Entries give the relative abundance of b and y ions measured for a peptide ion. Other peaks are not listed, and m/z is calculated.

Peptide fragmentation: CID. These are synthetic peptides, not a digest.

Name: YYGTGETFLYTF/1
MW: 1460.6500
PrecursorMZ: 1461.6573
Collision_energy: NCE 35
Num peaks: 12
542.2245 2 b5
671.2672 8 b6
772.3148 10 b7
791.3974 5 y6
919.3832 22 b8
977.4615 2 y8
1032.4673 70 b9
1078.5092 2 y9
1135.5306 25 y10
1195.5306 100 b10
1296.5782 58 b11
1298.5940 2 y11

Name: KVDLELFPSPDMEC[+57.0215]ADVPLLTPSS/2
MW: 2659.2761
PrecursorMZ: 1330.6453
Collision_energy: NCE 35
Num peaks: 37
391.1823 7 y4
456.2816 2 b4
504.2664 4 y5
585.3243 6 b5
686.8445 2 b12++
698.4083 28 b6
714.4033 65 y7
751.3658 1 b13++
813.4716 11 y8
845.4767 89 b7
866.8997 1 b15++
924.4131 3 b16++
928.4986 2 y9
942.5295 6 b8
973.9473 4 b17++
999.5357 5 y10
1022.4738 6 b18++
1029.5615 27 b9
1079.0157 11 b19++
1126.6143 9 b10
1135.5577 32 b20++
1159.5664 5 y11
1186.0817 84 b21++
1234.6080 3 b22++
1241.6412 14 b11
1288.6089 3 y12
1372.6818 6 b12
1419.6494 4 y13
1501.7244 10 b13
1631.7291 13 y15
1661.7550 4 b14
1718.7611 2 y16
1732.7921 6 b15
1815.8140 59 y17
1847.8190 14 b16
1946.8875 100 b17
1962.8823 15 y18

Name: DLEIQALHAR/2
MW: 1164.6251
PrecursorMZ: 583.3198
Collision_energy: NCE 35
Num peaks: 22
175.1190 6 y1
229.1183 30 b2
246.1561 18 y2
284.1717 1 y5++
348.2010 5 y6++
358.1609 58 b3
383.2150 60 y3
404.7430 29 y7++
460.7455 28 b8++
469.2643 27 y8++
471.2449 14 b4
496.2990 42 y4
525.8063 32 y9++
567.3362 80 y5
599.3035 3 b5
670.3406 19 b6
695.3947 100 y6
783.4247 13 b7
808.4788 52 y7
920.4836 19 b8
937.5214 20 y8
991.5208 9 b9

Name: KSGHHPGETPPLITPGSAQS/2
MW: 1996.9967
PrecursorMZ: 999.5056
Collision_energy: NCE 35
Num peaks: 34
392.1776 3 y4
410.2146 6 b4
546.2518 87 y6
547.2736 34 b5
619.8174 1 b12++
647.2995 60 y7
676.3595 3 b13++
701.3478 2 b7
726.8834 4 b14++
760.3835 4 y8
775.4097 2 b15++
794.9019 2 y16++
803.9205 5 b16++
830.3904 18 b8
847.4365 9 b17++
863.4314 2 y17++
882.9550 22 b18++
891.9421 9 y18++
931.4380 45 b9
935.4581 15 y19++
946.9843 75 b19++
970.5204 5 y10
1028.4908 3 b10
1067.5731 72 y11
1125.5436 1 b11
1168.6208 12 y12
1238.6277 19 b12
1297.6635 1 y13
1351.7117 100 b13
1354.6849 3 y14
1451.7377 44 y15
1452.7594 87 b14
1588.7965 5 y16
1764.9027 2 b18

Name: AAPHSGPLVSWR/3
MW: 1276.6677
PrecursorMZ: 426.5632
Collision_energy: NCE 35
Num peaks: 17
143.0815 5 b2
224.6188 3 y3++
274.1530 6 y4++
309.6534 3 b7++
330.6950 3 y5++
361.1983 5 y2
366.1954 19 b8++
379.2214 7 y6++
407.7321 2 y7++
415.7296 24 b9++
448.2303 31 y3
459.2456 3 b10++
547.2987 16 y4
568.3040 100 y10++
660.3828 3 y5
731.3835 9 b8
830.4519 1 b9